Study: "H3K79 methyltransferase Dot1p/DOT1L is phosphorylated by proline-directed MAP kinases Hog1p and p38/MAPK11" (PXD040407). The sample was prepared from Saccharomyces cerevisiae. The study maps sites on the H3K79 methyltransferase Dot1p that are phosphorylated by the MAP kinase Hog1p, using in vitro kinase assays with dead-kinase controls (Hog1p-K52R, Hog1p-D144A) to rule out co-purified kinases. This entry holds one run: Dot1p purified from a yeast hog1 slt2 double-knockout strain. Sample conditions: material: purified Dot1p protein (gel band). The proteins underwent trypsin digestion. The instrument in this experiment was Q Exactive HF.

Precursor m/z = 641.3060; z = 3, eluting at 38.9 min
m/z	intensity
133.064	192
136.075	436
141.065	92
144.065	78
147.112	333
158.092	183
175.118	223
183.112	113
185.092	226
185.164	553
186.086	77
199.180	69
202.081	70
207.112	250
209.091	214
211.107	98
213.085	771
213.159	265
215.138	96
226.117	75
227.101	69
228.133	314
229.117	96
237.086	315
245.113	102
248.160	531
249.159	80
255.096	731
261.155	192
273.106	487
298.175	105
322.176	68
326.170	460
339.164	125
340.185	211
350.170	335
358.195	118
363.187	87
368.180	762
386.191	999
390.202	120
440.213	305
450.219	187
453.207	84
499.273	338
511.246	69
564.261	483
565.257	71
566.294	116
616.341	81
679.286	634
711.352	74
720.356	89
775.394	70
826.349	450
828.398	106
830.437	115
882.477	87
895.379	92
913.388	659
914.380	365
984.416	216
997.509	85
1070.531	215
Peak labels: 144.065 a1+, 147.112 y1+, 158.092 int. NA-CO, 185.092 int. PD-CO, 186.086 int. NA, 202.081 int. NS, 213.085 int. PD, 215.138 int. TI, 228.133 int. LN, 229.117 int. DL, 245.113 a2+, 248.160 y2+, 255.096 b2-H2O+, 273.106 b2+, 326.170 int. LPD, 358.195 a3+, 363.187 y3+, 368.180 b3-H2O+, 386.191 b3+, 440.213 int. PDLN, 450.219 y4+, 499.273 b4+, 511.246 int. PDLNA, 564.261 y5+, 679.286 y6+, 711.352 b6+, 826.349 y7+, 895.379 y8-H2O+, 913.388 y8+, 984.416 y9+
Sequence: (+42.01)-ETILPDLNASFDNSDTK (prob. 0.90)
PTMs: acetylation on the N-terminus
Elemental formula: C82H128N20O33
Calculated mass: 1920.8953 Da
Mass error: +0.5 ppm
Backbone bonds with an ion: 13 of 16
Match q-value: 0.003
Protein: Histone-lysine N-methyltransferase, H3 lysine-79 specific (DOT1, Q04089)
Residues: 290-306
Taxon: Saccharomyces cerevisiae
Residues the ladder does not order: E1-T2, P5-D6, L7-N8